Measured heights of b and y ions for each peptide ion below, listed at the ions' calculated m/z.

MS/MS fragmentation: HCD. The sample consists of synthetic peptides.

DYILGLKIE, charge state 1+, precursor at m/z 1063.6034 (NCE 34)
<pre>
148.060; 70 "y1"
261.145; 91 "y2"
279.098; 769 "b2"
389.239; 894 "y3"
392.182; 830 "b3"
502.324; 158 "y4"
505.266; 185 "b4"
559.345; 403 "y5"
562.287; 999 "b5"
672.429; 259 "y6"
675.371; 494 "b6"
785.513; 55 "y7"
803.466; 84 "b7"
916.550; 630 "b8"
948.576; 86 "y8"
</pre>

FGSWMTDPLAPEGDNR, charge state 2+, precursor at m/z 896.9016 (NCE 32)
<pre>
175.119; 65 "y1"
205.097; 34 "b2"
289.162; 180 "y2"
292.129; 53 "b3"
461.210; 82 "y4"
478.208; 23 "b4"
687.306; 429 "y6"
758.343; 142 "y7"
825.324; 32 "b7"
871.427; 33 "y8"
968.480; 999 "y9"
1083.506; 115 "y10"
1184.554; 225 "y11"
1315.595; 131 "y12"
</pre>

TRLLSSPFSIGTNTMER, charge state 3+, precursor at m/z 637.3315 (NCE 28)
<pre>
175.119; 103 "y1"
304.162; 22 "y2"
329.698; 13 "b6++"
378.224; 112 "b7++"
435.202; 54 "y3"
451.758; 22 "b8++"
484.324; 56 "b4"
495.274; 154 "b9++"
536.250; 81 "y4"
551.816; 19 "b10++"
571.356; 28 "b5"
626.803; 50 "y11++"
650.293; 152 "y5"
658.388; 454 "b6"
751.340; 263 "y6"
808.362; 999 "y7"
902.509; 237 "b8"
921.446; 192 "y8"
989.541; 312 "b9"
1008.478; 210 "y9"
1102.625; 24 "b10"
1159.647; 25 "b11"
</pre>

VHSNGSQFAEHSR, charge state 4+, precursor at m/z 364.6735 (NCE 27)
<pre>
175.119; 477 "y1"
200.109; 118 "y3++"
237.135; 336 "b2"
262.151; 457 "y2"
264.630; 73 "y4++"
300.148; 346 "y5++"
355.664; 97 "b7++"
373.683; 600 "y6++"
399.210; 754 "y3"
429.199; 999 "b8++"
495.231; 339 "b5"
528.253; 355 "y4"
582.263; 84 "b6"
599.290; 434 "y5"
</pre>